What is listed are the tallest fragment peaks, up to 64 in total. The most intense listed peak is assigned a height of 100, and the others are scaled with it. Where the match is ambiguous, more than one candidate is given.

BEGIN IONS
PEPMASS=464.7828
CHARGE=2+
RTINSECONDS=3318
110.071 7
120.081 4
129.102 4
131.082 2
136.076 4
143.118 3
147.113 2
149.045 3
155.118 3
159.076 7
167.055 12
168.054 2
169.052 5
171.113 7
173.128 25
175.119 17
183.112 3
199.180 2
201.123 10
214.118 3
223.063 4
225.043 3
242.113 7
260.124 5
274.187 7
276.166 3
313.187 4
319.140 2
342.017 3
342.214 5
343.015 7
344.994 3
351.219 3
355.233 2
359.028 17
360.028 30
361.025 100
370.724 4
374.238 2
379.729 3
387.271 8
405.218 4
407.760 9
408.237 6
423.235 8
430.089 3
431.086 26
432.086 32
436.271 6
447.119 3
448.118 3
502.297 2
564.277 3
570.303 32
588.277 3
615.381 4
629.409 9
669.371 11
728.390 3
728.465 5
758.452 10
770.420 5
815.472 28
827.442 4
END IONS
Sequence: LGEK(gg)IVR
Probability correct: 99%
Other contenders: none
Mods: a diglycine remnant of ubiquitin on K4
Theoretical neutral mass: 927.5502 Da
Intensity explained: 18%
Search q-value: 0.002
Organism: Phaffia rhodozyma
Neutral mass: 927.551 Da
Specificity: one end was not made by the enzyme
Order not fixed by the main ion series: none
Annotated peaks: 143.118 [a2], 171.113 [b2], 175.119 [y1], 274.187 [y2], 370.724 [y5-H2O^2], 379.729 [y5^2], 387.271 [y3], 408.237 [y6^2], 629.409 [y4], 758.452 [y5], 815.472 [y6]

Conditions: The sample was taken from Phaffia rhodozyma. The study asks how the E3 ubiquitin ligase PTR1 regulates carotenoid, sterol and lipid metabolism in the astaxanthin-producing yeast Xanthophyllomyces dendrorhous. Ubiquitinated peptides from wild-type strain CBS 6938 cells were compared with those from a PTR1-disrupted mutant. Experimental condition: strain: CBS 6938; genotype: wild type; material: cells; time: 12 h culture; extract: K-ε-GG ubiquitin remnant peptide enrichment. Digestion: trypsin. MS/MS on Q Exactive HF-X, fragmentation by HCD.